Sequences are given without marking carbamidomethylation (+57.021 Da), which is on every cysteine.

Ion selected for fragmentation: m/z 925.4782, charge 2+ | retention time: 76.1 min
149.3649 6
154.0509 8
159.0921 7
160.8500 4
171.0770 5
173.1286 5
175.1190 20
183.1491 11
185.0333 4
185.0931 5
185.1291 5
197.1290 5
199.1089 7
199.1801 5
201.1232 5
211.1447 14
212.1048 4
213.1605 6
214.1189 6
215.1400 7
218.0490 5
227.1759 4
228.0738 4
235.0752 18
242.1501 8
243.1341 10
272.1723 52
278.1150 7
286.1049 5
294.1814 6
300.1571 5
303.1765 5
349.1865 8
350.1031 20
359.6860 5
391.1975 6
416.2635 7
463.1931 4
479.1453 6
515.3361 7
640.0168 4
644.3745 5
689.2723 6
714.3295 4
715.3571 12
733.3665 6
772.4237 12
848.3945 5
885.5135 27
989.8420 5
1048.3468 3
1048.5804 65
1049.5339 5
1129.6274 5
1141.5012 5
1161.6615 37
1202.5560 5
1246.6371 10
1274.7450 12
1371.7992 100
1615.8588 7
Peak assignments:
m/z 175.12: y(1)
m/z 183.15: internal PI-CO
m/z 199.18: internal IL-CO
m/z 211.14: internal PI
m/z 213.16: internal VL
m/z 227.18: internal IL
m/z 235.08: a(2)
m/z 242.15: internal LQ
m/z 286.10: b(3)-CH4SO
m/z 303.18: y(2)
m/z 350.10: b(3)
m/z 416.26: y(3)
m/z 479.15: b(4)
m/z 515.34: y(4)
m/z 644.37: y(5)
m/z 689.27: b(6)
m/z 772.42: y(6)
m/z 885.51: y(7)
m/z 1048.58: y(8)
m/z 1161.66: y(9)
m/z 1274.75: y(10)
m/z 1371.80: y(11)
Ranking:
  DM(+15.99)SEPILYLQQ(+0.98)VLQR, fairly confident, 95%
Modified residues: oxidation on M2 and deamidation on Q11; Elemental formula: C81H132N20O27S; Backbone bonds with an ion: 12 of 14; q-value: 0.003; Observed mass: 1848.942 Da; Stretches of unproven order: D1-S3

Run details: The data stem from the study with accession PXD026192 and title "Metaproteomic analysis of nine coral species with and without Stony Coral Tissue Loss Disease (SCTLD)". Sample conditions: organism: Diploria labyrinthiformis; material: coral nubbin (tissue with skeleton). The digest was prepared with trypsin. Mass spectrometer used: Orbitrap Fusion Lumos.